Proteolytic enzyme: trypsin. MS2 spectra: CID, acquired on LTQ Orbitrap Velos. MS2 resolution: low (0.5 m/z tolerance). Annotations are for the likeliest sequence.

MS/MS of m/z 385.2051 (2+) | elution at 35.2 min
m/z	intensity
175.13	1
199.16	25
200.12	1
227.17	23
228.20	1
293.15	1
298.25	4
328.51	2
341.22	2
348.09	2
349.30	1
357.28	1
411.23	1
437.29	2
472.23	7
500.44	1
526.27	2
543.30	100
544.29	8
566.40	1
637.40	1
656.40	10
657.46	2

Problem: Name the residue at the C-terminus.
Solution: Asparagine, symbol N.

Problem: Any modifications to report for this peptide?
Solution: No modification to report.

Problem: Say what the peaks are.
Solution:
y3 +HAN	341.22
y4 +M	472.23
y5 +A	543.30
y6 +L	656.40
b2 +IL	227.17
b3 +A	298.25
b5 +MH	566.40
b6 +A	637.40
y5-NH3	526.27
a2	199.16
y5 isotope	544.29
y6 isotope	657.46

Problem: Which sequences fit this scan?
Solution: ILAMHAN 99%